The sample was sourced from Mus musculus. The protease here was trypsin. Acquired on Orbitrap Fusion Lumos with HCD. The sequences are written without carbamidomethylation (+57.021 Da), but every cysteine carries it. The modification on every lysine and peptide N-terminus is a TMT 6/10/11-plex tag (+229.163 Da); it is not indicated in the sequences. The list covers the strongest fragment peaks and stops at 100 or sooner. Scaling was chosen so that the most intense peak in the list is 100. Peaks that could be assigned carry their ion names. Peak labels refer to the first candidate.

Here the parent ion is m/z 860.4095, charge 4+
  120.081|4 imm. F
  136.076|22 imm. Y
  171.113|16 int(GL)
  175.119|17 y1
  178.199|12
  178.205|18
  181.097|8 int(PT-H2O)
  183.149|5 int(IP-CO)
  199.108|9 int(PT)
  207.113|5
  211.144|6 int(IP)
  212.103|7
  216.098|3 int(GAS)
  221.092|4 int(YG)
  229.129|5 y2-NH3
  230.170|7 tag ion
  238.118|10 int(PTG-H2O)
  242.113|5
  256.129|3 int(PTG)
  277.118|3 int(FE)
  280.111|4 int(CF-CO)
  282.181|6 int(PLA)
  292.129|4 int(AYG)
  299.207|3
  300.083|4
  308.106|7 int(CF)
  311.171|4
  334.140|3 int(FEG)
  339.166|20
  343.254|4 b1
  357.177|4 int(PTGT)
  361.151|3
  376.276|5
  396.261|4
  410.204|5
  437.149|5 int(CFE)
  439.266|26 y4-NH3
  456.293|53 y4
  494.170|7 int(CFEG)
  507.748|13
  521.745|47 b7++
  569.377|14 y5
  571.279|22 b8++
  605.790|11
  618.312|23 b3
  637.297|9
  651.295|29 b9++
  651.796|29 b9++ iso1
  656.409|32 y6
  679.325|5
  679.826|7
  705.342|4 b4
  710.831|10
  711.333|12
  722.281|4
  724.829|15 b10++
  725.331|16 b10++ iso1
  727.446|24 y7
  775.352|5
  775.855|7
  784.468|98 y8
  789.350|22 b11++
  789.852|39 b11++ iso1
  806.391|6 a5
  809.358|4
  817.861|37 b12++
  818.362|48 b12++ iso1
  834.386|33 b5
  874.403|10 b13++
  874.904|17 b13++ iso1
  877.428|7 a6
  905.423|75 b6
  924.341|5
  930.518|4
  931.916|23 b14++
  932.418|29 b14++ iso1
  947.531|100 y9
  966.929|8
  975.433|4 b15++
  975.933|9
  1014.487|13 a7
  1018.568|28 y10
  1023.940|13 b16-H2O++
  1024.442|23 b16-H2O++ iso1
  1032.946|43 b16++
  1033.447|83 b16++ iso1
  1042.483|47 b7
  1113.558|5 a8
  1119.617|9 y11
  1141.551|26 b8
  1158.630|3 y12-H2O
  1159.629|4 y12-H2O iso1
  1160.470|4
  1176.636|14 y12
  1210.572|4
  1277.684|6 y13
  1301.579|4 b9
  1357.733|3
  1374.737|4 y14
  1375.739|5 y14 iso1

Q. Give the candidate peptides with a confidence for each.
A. LCDSEAHVCFEGLDSDPTGTAYGASIPLAR (prob. 0.99)